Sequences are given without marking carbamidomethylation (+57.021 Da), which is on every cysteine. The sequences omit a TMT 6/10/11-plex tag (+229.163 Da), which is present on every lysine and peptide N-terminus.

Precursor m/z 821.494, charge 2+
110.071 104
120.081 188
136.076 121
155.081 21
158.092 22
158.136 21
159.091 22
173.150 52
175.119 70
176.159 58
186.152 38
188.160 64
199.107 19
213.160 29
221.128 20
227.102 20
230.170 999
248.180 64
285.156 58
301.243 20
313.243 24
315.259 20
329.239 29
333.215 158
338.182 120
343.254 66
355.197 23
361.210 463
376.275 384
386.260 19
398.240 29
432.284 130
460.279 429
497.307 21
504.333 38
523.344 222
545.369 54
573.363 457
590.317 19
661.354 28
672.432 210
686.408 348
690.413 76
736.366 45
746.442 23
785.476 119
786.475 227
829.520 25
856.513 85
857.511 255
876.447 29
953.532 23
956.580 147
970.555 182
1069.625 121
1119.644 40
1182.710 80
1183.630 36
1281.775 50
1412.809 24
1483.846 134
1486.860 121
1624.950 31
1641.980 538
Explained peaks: 120.081 is F immonium, 136.076 is Y immonium, 213.160 is int(VL), 230.170 is whole tag, 285.156 is int(VNA), 333.215 is a1, 361.210 is b1, 376.275 is y1, 398.240 is int(LVNA), 432.284 is a2, 460.279 is b2, 523.344 is y2, 545.369 is a3, 573.363 is b3, 672.432 is b4, 686.408 is y3, 785.476 is y4, 786.475 is b5, 829.520 is a6, 856.513 is y5, 857.511 is b6, 953.532 is y6-NH3, 956.580 is b7, 970.555 is y6, 1069.625 is y7, 1119.644 is b8, 1182.710 is y8, 1281.775 is y9, 1641.980 is precursor
Best hit: MVLVNAVYFK (confidence 99%)
Modifications: only the fixed ones
Elemental formula: C73[13C]8H130N14[15N]2O17S
Matched intensity: 80%
Bond coverage: 9 of 9
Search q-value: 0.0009
Residues whose order the peaks leave open: none

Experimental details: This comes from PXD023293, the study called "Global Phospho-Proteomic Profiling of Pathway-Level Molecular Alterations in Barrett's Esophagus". Sample species: Homo sapiens. The protein sample was treated with trypsin for digestion. MS used: Q Exactive HF-X. Fragment peaks have been charge-reduced to 1+ wherever their charge could be determined.